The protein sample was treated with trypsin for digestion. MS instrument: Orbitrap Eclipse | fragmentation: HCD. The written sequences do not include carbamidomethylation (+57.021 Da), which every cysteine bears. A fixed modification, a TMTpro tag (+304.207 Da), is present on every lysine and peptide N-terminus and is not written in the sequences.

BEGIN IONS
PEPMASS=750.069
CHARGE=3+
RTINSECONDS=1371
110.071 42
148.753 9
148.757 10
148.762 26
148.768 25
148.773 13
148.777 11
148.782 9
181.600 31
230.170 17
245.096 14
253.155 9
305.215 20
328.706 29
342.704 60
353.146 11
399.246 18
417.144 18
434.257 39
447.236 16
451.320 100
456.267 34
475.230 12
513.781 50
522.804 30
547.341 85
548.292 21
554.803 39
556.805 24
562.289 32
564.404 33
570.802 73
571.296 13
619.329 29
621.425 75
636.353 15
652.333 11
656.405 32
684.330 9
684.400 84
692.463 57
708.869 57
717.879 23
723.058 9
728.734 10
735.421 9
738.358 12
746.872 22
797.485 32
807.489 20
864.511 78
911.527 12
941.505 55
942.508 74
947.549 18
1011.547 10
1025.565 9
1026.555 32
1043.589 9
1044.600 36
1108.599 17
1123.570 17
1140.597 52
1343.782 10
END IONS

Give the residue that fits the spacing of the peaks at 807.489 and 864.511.
The gap comes to 57.022. The residue that fits is glycine (G), residue mass 57.021.

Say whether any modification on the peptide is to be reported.
Yes. Reportable: oxidation on M9.

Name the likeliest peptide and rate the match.
ELHLNDNPM(+15.99)GDAGLK
Confidence: 99%
Lower-ranked matches: none close

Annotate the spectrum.
451.32,y1
564.40,y2
621.43,y3
692.46,y4
807.49,y5
864.51,y6
1011.55,y7
1108.60,y8
554.80,y8 2+
434.26,b1
547.34,b2
684.40,b3
342.70,b3 2+
797.49,b4
399.25,b4 2+
911.53,b5
456.27,b5 2+
1026.56,b6
513.78,b6 2+
1140.60,b7
570.80,b7 2+
619.33,b8 2+
947.55,y7-CH4SO
1044.60,y8-CH4SO
522.80,y8-CH4SO 2+
1123.57,b7-NH3
562.29,b7-NH3 2+
684.33,b9-NH3 2+
656.41,a3
728.73,prec-CH4SO 3+
245.10,int(PM(+15.99))
417.14,int(PM(+15.99)GD)
110.07,Imm-H
305.22,whole tag